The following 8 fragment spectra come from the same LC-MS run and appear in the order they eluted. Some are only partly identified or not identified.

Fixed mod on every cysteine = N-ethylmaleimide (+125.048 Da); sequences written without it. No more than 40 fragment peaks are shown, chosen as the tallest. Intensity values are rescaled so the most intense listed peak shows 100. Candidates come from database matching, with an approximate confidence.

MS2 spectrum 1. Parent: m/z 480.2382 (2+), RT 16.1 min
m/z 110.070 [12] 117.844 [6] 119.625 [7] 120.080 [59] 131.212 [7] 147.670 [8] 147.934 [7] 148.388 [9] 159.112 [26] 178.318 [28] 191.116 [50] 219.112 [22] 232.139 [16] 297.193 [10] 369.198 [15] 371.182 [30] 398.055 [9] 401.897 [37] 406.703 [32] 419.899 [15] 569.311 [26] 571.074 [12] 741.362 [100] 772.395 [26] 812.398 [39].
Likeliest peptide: FAGDTVHGR
Confidence: 0.90
Also possible: nothing close
Elemental formula: C41H62N14O13 | Cleavages seen: 5 of 8 | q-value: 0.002
Explained peaks:
y2: 232.139
y3: 369.198
y5: 569.311
y7: 741.362
y7++: 371.182
y8: 812.398
y8++: 406.703
b2: 219.112
a2: 191.116
imm(H): 110.070
imm(F): 120.080

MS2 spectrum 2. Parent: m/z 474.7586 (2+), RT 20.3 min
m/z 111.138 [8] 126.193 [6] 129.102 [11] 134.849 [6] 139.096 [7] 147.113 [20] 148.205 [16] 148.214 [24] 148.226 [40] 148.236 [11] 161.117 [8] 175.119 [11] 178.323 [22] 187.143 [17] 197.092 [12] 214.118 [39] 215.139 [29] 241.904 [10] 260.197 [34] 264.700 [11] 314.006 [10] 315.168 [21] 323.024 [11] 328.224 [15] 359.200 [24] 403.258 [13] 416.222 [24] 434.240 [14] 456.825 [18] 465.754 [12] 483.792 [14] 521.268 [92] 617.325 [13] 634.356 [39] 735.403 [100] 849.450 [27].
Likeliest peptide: VNTLSTTGR
Confidence: 0.98
Also possible: nothing close
Elemental formula: C38H69N13O15 | Cleavages seen: 6 of 8 | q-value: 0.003
Explained peaks:
y1: 175.119
y4: 434.240
y5: 521.268
y6: 634.356
y7: 735.403
y8: 849.450
b2: 214.118
b3: 315.168
y4-H2O: 416.222
y6-NH3: 617.325
y7-H2O++: 359.200
b2-NH3: 197.092
precursor-H2O++: 465.754
int. TL: 215.139

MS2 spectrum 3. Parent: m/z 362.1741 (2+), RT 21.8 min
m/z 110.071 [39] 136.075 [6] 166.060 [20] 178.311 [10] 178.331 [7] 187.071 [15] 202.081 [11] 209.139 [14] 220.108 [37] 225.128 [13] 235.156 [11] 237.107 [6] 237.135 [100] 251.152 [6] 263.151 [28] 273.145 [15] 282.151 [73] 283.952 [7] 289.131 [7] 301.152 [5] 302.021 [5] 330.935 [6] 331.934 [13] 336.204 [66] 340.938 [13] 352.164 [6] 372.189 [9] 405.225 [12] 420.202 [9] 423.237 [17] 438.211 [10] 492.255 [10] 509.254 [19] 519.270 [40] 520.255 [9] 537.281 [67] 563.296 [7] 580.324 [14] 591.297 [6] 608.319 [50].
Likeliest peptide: unknown

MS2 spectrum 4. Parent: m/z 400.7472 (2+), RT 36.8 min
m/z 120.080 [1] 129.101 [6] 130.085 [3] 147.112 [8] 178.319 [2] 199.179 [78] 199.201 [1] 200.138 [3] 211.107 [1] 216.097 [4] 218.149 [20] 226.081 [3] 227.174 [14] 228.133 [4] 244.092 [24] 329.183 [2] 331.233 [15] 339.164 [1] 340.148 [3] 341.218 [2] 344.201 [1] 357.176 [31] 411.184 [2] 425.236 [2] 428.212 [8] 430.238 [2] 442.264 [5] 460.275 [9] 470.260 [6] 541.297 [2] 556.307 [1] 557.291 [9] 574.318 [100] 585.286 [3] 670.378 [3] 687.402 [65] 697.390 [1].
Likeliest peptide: ILNELAK
Confidence: 0.80
Also possible: LLNEIAK (confidence 0.10)
The sequence fits with Ile and with Leu.
Explained peaks, taking the likeliest candidate:
y1: 147.112
y2: 218.149
y3: 331.233
y4: 460.275
y5: 574.318
y6: 687.402
y6++: 344.201
b2: 227.174
b3: 341.218
b4: 470.260
y1-H2O: 129.101
y1-NH3: 130.085
y2-H2O: 200.138
y4-H2O: 442.264
y5-H2O: 556.307
y5-NH3: 557.291
y6-NH3: 670.378
a2: 199.179
int. NE-CO: 216.097
int. NE-H2O: 226.081
int. LN: 228.133
int. NE: 244.092
int. LNE-H2O: 339.164
int. LNE: 357.176
int. NELA: 428.212

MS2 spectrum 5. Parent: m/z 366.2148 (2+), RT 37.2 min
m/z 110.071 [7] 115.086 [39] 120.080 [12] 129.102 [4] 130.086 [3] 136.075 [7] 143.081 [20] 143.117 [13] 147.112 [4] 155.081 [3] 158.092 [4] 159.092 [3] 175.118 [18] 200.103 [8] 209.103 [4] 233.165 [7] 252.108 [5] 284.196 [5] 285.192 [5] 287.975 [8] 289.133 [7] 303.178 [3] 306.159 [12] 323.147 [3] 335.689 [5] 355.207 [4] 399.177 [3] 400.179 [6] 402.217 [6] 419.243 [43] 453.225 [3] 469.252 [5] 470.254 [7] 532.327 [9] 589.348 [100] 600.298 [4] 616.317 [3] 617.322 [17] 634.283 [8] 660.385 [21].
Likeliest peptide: AAGILMR
Confidence: 0.98
Also possible: nothing close
Elemental formula: C31H58N10O8S | Cleavages seen: 6 of 6 | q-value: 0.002
Explained peaks:
y1: 175.118
y2: 306.159
y3: 419.243
y4: 532.327
y5: 589.348
y6: 660.385
b2: 143.081
b3: 200.103
y1-NH3: 158.092
y2-NH3: 289.133
y3-NH3: 402.217
a2: 115.086
int. GIL: 284.196

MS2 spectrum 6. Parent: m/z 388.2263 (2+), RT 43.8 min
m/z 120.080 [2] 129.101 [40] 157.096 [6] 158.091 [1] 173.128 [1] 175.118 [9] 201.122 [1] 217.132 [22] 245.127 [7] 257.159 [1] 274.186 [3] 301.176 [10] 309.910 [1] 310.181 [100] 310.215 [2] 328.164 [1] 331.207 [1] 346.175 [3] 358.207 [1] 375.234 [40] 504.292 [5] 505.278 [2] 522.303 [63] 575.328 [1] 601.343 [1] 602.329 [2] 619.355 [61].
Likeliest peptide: GVPFTVR
Confidence: 0.95
Also possible: nothing close
Elemental formula: C36H58N10O9 | Cleavages seen: 5 of 6 | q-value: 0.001
Explained peaks:
y1: 175.118
y2: 274.186
y3: 375.234
y4: 522.303
y5: 619.355
y5++: 310.181
b2: 157.096
y1-NH3: 158.091
y2-NH3: 257.159
y3-NH3: 358.207
y4-H2O: 504.292
y4-NH3: 505.278
y5-NH3: 602.329
y5-H2O++: 301.176
a2: 129.101
int. TV-CO: 173.128
int. TV: 201.122
int. PF-CO: 217.132
int. PF: 245.127
int. PFT-H2O: 328.164
int. PFT: 346.175
imm(F): 120.080

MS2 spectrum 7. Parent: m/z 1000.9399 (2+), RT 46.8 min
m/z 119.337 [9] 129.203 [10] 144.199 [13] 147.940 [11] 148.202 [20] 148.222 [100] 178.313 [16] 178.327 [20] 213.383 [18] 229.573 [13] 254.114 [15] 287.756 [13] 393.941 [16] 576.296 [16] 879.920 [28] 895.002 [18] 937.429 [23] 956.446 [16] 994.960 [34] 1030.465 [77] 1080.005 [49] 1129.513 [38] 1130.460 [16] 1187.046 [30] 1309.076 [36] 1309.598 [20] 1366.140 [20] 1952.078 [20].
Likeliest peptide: no confident match

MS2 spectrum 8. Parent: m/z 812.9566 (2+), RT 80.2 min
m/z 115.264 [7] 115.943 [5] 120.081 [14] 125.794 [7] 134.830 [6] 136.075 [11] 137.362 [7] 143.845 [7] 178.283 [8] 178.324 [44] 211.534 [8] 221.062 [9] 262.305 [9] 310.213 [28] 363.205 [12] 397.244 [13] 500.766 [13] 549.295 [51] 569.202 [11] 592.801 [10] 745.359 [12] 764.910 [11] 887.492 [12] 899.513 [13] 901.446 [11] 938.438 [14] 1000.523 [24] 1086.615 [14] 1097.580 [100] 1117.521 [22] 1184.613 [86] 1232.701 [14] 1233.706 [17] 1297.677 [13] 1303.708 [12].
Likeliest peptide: LTLISPPMADQLVAR
Confidence: 0.90
Also possible: nothing close
Elemental formula: C72H125N19O21S | Cleavages seen: 4 of 14 | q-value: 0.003
Explained peaks:
y9: 1000.523
y9++: 500.766
y10: 1097.580
y10++: 549.295
y11: 1184.613
y11++: 592.801
y12: 1297.677
b3-H2O: 310.213

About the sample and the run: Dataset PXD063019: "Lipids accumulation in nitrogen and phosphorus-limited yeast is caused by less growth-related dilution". The study's record names Yarrowia lipolytica and Rhodotorula toruloides. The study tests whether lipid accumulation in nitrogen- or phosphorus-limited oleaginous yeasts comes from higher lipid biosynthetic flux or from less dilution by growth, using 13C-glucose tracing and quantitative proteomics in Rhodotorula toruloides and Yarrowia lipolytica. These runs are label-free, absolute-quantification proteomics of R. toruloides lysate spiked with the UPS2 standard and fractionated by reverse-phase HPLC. Recorded for this sample: strain: IFO0880; material: cells; method: label-free data-dependent acquisition, Orbitrap Fusion Lumos. Digestion of the proteins employed trypsin. Precursor fragmentation: HCD.